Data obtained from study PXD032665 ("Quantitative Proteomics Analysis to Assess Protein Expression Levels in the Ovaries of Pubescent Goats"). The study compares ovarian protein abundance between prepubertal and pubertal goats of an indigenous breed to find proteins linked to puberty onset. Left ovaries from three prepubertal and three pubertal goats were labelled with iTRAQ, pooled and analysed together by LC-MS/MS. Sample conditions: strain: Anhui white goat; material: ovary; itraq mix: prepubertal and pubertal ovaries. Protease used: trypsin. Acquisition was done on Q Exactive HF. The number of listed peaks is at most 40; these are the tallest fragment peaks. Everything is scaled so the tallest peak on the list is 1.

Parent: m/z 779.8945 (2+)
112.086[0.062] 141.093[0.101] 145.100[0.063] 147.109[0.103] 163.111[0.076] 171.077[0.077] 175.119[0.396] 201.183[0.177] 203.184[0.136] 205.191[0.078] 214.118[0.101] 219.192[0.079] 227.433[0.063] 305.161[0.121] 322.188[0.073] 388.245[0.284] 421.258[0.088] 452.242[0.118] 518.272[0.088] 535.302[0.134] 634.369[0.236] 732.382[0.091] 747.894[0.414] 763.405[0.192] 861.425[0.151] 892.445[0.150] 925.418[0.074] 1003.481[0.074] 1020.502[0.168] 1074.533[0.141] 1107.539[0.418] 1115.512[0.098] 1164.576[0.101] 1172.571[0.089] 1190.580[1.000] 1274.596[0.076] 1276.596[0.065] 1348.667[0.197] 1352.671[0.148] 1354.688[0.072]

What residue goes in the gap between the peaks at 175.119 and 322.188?
A residue mass of 147.068, that of phenylalanine (F), matches the observed gap of 147.069.

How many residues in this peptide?
It has 10 residues.

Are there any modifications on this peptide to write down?
Yes, report an iTRAQ 8-plex tag on the N-terminus and oxidation on M1.

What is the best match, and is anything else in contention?
  [+304.2054]-M[+15.9949]SQEEVNVFR	99%

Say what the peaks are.
112.086 → imm. R-NH3
175.119 → y1+
305.161 → y2-NH3+
322.188 → y2+
421.258 → y3+
452.242 → b1+
518.272 → y4-NH3+
535.302 → y4+
634.369 → y5+
732.382 → b4-CH4SO+
747.894 → precursor-CH4SO++
763.405 → y6+
861.425 → b5-CH4SO+
892.445 → y7+
925.418 → b5+
1003.481 → y8-NH3+
1020.502 → y8+
1074.533 → b7-CH4SO+
1107.539 → y9+

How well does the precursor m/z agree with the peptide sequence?
Calculated m/z 779.8955 implies an error of -1.3 ppm.

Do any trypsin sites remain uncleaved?
No missed sites.

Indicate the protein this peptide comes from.
Probable ATP-dependent RNA helicase DDX46 (DDX46, A0A452G5M9), residues 345 to 354; the same sequence is also encoded elsewhere (other genes: 1).